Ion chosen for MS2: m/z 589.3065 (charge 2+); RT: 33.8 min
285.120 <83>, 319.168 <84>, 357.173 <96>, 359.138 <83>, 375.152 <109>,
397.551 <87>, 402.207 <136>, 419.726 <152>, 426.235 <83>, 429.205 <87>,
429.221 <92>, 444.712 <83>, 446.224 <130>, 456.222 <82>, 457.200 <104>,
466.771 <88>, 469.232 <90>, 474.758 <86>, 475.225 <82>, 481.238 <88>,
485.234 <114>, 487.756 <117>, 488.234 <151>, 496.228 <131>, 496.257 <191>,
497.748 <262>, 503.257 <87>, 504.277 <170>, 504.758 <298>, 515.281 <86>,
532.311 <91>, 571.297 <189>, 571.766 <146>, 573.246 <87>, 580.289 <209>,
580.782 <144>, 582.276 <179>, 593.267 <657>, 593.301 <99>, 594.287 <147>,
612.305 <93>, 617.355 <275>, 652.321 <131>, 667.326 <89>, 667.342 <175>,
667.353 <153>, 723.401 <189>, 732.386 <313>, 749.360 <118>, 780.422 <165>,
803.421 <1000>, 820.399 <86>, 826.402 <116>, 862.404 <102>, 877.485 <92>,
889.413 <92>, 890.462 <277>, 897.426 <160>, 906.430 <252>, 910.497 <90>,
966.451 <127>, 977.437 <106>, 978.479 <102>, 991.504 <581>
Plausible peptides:
* SVTSADLSLER (prob. 99%)
Modified residues: none; Calculated monoisotopic mass: 1176.5986 Da; Precursor error: -0.2 ppm; Matched intensity: 30%; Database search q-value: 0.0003; Observed mass: 1176.598 Da; Order not fixed by the main ion series: S1-V2, S8-R11
Explained peaks: 504.277 is y4, 617.355 is y5, 732.386 is y6, 803.421 is y7, 890.462 is y8, 991.504 is y9, 496.257 is y9 2+, 446.224 is b5, 357.173 is b4-H2O, 375.152 is internal TSAD

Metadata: Species of origin: Phocaeicola dorei CL02T00C15. Recorded for this sample: strain: CL02T00C15; medium: SAB+ broth. For digestion, trypsin was used. Data were collected on timsTOF Pro.